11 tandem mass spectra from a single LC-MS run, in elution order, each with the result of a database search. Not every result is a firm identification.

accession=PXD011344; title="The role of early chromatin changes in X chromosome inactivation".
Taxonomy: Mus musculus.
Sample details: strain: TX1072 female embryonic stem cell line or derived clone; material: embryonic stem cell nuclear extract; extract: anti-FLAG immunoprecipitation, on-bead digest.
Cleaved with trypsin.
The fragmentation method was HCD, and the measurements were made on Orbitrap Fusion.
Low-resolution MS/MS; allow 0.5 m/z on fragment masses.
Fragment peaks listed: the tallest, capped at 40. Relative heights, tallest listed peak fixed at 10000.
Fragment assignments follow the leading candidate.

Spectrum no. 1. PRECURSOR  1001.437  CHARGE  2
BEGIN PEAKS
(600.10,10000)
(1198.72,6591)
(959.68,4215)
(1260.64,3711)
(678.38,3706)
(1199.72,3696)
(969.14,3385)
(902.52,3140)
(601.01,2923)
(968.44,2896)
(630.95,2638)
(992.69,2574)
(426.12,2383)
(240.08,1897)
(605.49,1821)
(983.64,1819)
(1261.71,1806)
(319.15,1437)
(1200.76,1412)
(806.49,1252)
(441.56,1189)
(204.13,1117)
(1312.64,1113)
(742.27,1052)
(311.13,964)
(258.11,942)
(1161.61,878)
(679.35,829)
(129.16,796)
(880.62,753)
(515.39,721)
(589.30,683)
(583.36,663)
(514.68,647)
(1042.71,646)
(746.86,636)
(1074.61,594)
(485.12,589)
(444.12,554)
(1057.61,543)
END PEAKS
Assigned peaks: 204.13 -> y2 +GK; 319.15 -> y3 +D; 678.38 -> y6 +PYV; 806.49 -> y7 +K; 1074.61 -> y9 +HM; 1161.61 -> y10 +S; 1260.64 -> y11 +V; 630.95 -> y11(2+); 258.11 -> b2 +EQ; 444.12 -> b4 +AD; 742.27 -> b6 +YC(+31.99); 129.16 -> y1-H2O; 1057.61 -> y9-NH3; 240.08 -> b2-H2O; 311.13 -> b3-H2O; 426.12 -> b4-H2O; 589.30 -> b5-H2O; 992.69 -> p-H2O(2+); 679.35 -> y6+i; 1261.71 -> y11+i
Best candidate: EQADYC(+31.99)VSHMKPYVDGK
ID confidence: fairly high, 90%

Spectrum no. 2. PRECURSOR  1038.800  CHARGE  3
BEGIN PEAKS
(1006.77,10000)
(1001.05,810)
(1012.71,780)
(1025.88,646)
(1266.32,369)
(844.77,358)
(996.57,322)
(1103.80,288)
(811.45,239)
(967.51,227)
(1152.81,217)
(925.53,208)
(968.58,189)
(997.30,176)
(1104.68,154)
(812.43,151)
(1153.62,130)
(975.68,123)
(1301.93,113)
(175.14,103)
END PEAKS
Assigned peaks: 175.14 -> y1 +R; 1025.88 -> y16(2+); 1152.81 -> y18(2+) +SS(+79.97); 811.45 -> b7; 1103.80 -> y18-H3PO4(2+); 967.51 -> b9-H3PO4; 1001.05 -> b18-H3PO4(2+); 812.43 -> b7+i
Best candidate: RLEISPDSS(+79.97)PERAHYGHSEYQYAWR
ID confidence: low, 50%
Other candidates: RLEISPDS(+79.97)SPERAHYGHSEYQYAWR, very low, 10%; RLEISPDSSPERAHY(+79.97)GHSEYQYAWR, very low, 10%; RLEISPDSSPERAHYGHSEYQY(+79.97)AWR, very low, 5%
The site of the modification is ambiguous.

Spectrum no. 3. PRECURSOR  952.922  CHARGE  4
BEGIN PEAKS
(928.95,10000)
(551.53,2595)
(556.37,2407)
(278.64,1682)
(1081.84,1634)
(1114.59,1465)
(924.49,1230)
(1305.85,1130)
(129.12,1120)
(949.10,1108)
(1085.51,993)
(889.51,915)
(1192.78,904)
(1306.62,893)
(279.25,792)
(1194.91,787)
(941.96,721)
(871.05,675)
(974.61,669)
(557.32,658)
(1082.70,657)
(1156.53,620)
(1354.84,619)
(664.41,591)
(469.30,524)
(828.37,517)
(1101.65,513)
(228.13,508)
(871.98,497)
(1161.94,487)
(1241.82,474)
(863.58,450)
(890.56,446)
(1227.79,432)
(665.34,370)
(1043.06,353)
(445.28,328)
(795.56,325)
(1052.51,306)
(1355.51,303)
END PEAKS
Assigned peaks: 556.37 -> y5; 278.64 -> y5(2+); 1192.78 -> y20(2+); 1241.82 -> y21(2+) +P; 1305.85 -> y22(2+) +E; 871.05 -> y22(3+); 1354.84 -> y23(2+) +P; 941.96 -> y24(3+) +D; 1081.84 -> y28(3+); 1114.59 -> y29(3+) +P; 1227.79 -> y32(3+) +VQI; 228.13 -> b2 +KV; 469.30 -> b4 +QI; 889.51 -> b8; 1101.65 -> b10 +PD; 551.53 -> b10(2+); 664.41 -> b12(2+) +PE; 1085.51 -> b28(3+); 557.32 -> y5+i; 890.56 -> b8+i
Best candidate: KVQIPVSHPDPEPVSDNEDDSY(+79.97)DEEVHDPRAGR
ID confidence: low, 50%
Other candidates: KVQIPVSHPDPEPVSDNEDDS(+79.97)YDEEVHDPRAGR, very low, 30%
The site of the modification is ambiguous.

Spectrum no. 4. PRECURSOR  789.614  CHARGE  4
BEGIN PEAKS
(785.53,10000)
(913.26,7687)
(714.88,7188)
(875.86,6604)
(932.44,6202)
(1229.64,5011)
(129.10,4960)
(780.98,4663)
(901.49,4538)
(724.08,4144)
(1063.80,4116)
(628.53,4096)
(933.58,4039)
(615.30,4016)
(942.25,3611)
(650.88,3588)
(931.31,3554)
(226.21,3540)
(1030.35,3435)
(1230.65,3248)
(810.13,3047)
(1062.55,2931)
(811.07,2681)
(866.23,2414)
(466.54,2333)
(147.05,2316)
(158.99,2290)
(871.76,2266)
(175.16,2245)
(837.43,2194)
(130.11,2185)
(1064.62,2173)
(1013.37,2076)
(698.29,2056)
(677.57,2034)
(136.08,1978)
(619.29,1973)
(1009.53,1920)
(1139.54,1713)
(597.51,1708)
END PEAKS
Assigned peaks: 147.05 -> y1 +K; 931.31 -> y8; 1229.64 -> y11 +PSN; 615.30 -> y11(2+); 650.88 -> y12(2+) +A; 866.23 -> y16(2+); 901.49 -> y17(2+) +A; 1063.80 -> y20(2+) +PQV; 1030.35 -> b8; 129.10 -> y1-H2O; 619.29 -> b5-H3PO4; 932.44 -> b8-H3PO4; 1013.37 -> b8-NH3; 466.54 -> y8(2+) or b8-H3PO4(2+); 158.99 -> immonium W; 933.58 -> b8-H3PO4+i; 1230.65 -> y11+i
Best candidate: WS(+79.97)PEHNAQPQVALSTEAPSNPDDSKELK
ID confidence: medium, 80%

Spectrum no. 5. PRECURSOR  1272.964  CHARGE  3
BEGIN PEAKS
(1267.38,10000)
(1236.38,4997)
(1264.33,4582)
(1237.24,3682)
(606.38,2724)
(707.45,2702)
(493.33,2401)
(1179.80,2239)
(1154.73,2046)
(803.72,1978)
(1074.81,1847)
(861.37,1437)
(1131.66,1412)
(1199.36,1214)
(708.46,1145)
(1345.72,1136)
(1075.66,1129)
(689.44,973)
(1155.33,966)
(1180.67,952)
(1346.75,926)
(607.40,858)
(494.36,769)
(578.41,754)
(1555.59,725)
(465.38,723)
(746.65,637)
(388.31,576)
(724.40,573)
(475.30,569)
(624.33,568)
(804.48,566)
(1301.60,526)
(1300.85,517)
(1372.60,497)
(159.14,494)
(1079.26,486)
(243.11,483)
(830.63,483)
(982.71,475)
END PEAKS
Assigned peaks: 724.40 -> y7; 746.65 -> y13(2+); 803.72 -> y14(2+) +N; 1074.81 -> y19(2+); 1236.38 -> y22(2+) +PPE; 1300.85 -> y23(2+) +E; 1555.59 -> y29(2+); 243.11 -> b2 +EL; 493.33 -> b4 +LH; 606.38 -> b5 +I; 707.45 -> b6 +T; 804.48 -> b7 +P; 1345.72 -> b13; 475.30 -> b4-H2O; 689.44 -> b6-H2O; 578.41 -> a5; 159.14 -> immonium W; 494.36 -> b4+i; 607.40 -> b5+i; 708.46 -> b6+i; 1346.75 -> b13+i
Best candidate: ELLHITPGGGLQEPPEPSQDDNPTQVRWPGSAHQK at M+1
ID confidence: medium, 80%

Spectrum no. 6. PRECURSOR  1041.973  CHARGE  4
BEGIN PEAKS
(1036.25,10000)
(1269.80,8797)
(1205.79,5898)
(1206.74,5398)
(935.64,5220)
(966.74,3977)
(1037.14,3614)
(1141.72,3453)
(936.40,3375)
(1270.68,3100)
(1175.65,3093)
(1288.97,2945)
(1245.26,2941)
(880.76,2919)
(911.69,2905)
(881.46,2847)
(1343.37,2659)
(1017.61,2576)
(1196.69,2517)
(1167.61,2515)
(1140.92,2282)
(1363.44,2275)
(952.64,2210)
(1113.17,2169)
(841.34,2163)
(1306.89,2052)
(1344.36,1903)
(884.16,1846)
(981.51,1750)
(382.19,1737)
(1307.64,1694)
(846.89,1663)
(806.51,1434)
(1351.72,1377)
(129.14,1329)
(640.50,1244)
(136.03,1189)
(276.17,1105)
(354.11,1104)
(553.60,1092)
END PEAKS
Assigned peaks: 806.51 -> y7; 935.64 -> y8 +E; 553.60 -> y10(2+) +AV; 911.69 -> y16(2+); 1140.92 -> y20(2+); 1205.79 -> y21(2+) +E; 1269.80 -> y22(2+) +Q; 846.89 -> y22(3+); 1343.37 -> y23(2+) +F; 1175.65 -> y30(3+); 640.50 -> b7; 129.14 -> y1-H2O; 1196.69 -> y21-H2O(2+); 136.03 -> immonium Y
Best candidate: LSTGPALDSEYSEEFQEDDTQSEKEQDAVETDAMIKK at M+1
ID confidence: fairly high, 90%

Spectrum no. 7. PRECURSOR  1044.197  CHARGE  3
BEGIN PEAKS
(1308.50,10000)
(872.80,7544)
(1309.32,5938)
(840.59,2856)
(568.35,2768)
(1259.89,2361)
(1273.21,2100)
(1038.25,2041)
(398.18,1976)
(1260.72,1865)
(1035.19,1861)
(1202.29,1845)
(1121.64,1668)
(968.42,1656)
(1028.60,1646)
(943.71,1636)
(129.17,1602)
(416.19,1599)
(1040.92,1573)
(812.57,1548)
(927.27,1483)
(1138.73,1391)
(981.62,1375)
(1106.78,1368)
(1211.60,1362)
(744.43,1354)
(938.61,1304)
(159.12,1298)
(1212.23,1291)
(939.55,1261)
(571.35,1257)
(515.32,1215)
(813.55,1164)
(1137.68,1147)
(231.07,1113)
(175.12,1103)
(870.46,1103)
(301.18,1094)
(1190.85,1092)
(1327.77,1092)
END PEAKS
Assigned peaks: 568.35 -> y6; 1106.78 -> y20(2+); 1211.60 -> y22(2+) +PL; 1308.50 -> y24(2+) +PP; 872.80 -> y24(3+); 159.12 -> b2 +SA; 416.19 -> b5 +AAD; 515.32 -> b6 +V; 129.17 -> y1-H2O; 398.18 -> b5-H2O; 1273.21 -> b24-H2O(2+); 301.18 -> y3 or b4; 840.59 -> b17(2+) or y23(3+); 1259.89 -> b13 or y23(2+); 1038.25 -> p-H2O(3+)
Best candidate: SAAADVPPPLPN(+0.98)KPPPEDYYEEALPLGPGK
ID confidence: low, 45%
Other candidates: SAAADVPPPLPNKPPPEDYYEEALPLGPGK at M+1, very low, 20%
Either deamidation, or the instrument picked a heavier isotope.

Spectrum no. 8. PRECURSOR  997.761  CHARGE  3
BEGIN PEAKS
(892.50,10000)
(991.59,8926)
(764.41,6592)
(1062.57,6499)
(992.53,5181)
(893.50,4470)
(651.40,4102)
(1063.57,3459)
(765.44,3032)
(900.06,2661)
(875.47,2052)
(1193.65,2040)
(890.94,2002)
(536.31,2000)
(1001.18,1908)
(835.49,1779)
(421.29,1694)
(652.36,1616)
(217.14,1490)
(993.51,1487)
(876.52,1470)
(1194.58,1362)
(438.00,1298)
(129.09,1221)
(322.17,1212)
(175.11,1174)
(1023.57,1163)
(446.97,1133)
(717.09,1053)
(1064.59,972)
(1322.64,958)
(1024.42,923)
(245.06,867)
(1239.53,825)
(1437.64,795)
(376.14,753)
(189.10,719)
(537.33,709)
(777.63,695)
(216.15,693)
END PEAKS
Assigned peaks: 175.11 -> y1 +R; 322.17 -> y2 +F; 421.29 -> y3 +V; 536.31 -> y4 +D; 651.40 -> y5 +D; 764.41 -> y6 +L; 892.50 -> y7 +Q; 446.97 -> y7(2+); 991.59 -> y8 +V; 1062.57 -> y9 +A; 1193.65 -> y21(2+); 217.14 -> b2 +SE; 1001.18 -> b19(2+); 875.47 -> y7-NH3; 189.10 -> a2; 537.33 -> y4+i; 652.36 -> y5+i; 765.44 -> y6+i; 876.52 -> y7-NH3+i; 893.50 -> y7+i; 1063.57 -> y9+i
Best candidate: SECSQAS(-18.01)CTESKSEVDEM(+15.99)AVQLDDVFR
ID confidence: very low, 10%
Other candidates: SECSQASCT(-18.01)ESKSEVDEM(+15.99)AVQLDDVFR, very low, 10%; SECSQASCTE(-18.01)SKSEVDEM(+15.99)AVQLDDVFR, very low, 10%
The site of the modification is ambiguous.

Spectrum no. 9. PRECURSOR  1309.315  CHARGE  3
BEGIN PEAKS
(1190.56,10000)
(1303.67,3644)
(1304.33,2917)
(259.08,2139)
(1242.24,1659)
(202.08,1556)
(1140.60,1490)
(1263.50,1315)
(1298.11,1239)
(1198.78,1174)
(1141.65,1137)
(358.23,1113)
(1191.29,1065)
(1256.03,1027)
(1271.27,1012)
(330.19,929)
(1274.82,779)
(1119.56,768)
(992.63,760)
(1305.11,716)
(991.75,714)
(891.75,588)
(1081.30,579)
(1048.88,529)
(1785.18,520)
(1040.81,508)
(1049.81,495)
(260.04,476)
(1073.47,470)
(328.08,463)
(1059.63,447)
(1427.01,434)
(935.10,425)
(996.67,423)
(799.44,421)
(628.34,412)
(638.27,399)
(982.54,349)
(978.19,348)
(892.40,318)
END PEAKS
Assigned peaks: 1059.63 -> y9; 891.75 -> y15(2+); 935.10 -> y16(2+) +S; 991.75 -> y17(2+) +L; 1048.88 -> y18(2+) +D; 1427.01 -> y25(2+); 1119.56 -> y29(3+); 1242.24 -> y33(3+); 1271.27 -> y34(3+) +S; 202.08 -> b2 +NS; 259.08 -> b3 +G; 358.23 -> b4 +V; 1073.47 -> b10; 982.54 -> y17-H2O(2+); 330.19 -> a4; 1198.78 -> y21(2+) or b32(3+)
Best candidate: NSGVPDDIFKLDDLSVLDLSHNQLTECPRELENAK at M+1
ID confidence: medium, 80%

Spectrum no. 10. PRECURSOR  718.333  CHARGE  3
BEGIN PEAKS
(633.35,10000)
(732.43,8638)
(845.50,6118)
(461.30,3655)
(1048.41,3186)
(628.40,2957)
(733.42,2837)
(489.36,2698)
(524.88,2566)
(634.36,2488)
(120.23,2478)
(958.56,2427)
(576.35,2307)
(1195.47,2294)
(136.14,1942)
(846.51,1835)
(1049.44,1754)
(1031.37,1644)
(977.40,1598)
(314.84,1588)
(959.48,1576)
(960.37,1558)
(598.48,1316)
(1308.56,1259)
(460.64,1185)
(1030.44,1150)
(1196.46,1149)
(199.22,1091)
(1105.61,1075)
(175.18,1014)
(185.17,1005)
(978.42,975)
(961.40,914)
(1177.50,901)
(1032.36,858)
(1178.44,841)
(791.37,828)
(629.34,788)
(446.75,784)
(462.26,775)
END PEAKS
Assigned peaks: 175.18 -> y1 +R; 461.30 -> y4 +AQS; 576.35 -> y5 +D; 633.35 -> y6 +G; 732.43 -> y7 +V; 845.50 -> y8 +I; 958.56 -> y9 +L; 1105.61 -> y10 +F; 977.40 -> b9; 489.36 -> b9(2+); 1048.41 -> b10 +A; 524.88 -> b10(2+); 1195.47 -> b11 +F; 598.48 -> b11(2+); 1308.56 -> b12 +L; 1030.44 -> b10-H2O; 1031.37 -> b10-NH3; 1177.50 -> b11-H2O; 120.23 -> immonium F; 462.26 -> y4+i; 634.36 -> y6+i; 733.42 -> y7+i; 846.51 -> y8+i; 959.48 -> y9+i; 978.42 -> b9+i; 1032.36 -> b10-NH3+i; 1049.44 -> b10+i; 1178.44 -> b11-H2O+i; 1196.46 -> b11+i
Best candidate: QM(+15.99)E(-18.01)VCEVCGAFLIVGDAQSR
ID confidence: very low, 20%
Other candidates: QM(+15.99)EVCE(-18.01)VCGAFLIVGDAQSR, very low, 20%
The site of the modification is ambiguous.

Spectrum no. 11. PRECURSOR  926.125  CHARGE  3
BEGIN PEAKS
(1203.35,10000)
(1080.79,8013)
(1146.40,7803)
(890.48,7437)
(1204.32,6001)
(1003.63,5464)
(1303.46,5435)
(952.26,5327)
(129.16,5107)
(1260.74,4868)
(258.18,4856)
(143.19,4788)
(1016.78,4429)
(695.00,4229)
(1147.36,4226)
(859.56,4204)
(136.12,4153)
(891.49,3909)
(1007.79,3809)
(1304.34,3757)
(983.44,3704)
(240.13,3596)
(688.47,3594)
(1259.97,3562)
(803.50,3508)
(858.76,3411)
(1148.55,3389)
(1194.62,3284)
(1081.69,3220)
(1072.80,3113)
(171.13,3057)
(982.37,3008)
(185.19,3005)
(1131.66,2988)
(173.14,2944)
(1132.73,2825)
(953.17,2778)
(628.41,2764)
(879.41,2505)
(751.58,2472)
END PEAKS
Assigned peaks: 173.14 -> y3(2+) +AVR; 688.47 -> y6 +IDD; 803.50 -> y7 +D; 890.48 -> y8 +S; 1003.63 -> y9 +I; 1131.66 -> y10 +Q; 1260.74 -> y11 +E; 695.00 -> y12(2+) +K; 751.58 -> y13(2+) +L; 952.26 -> y16(2+) +WSQ; 1080.79 -> y18(2+) +EQ; 1146.40 -> y19(2+) +M; 1203.35 -> y20(2+) +N; 1259.97 -> y21(2+) +L; 1303.46 -> y22(2+) +S; 171.13 -> b2 +GI; 258.18 -> b3 +S; 143.19 -> a2; 891.49 -> y8+i
Best candidate: GISLNMEQWSQLKEQISDIDDAVR at M+1
ID confidence: low, 50%
Other candidates: GISLNMEQ(+0.98)WSQLKEQISDIDDAVR, very low, 20%; GISLNMEQWSQ(+0.98)LKEQISDIDDAVR, very low, 10%; GISLN(+0.98)MEQWSQLKEQISDIDDAVR, very low, 5%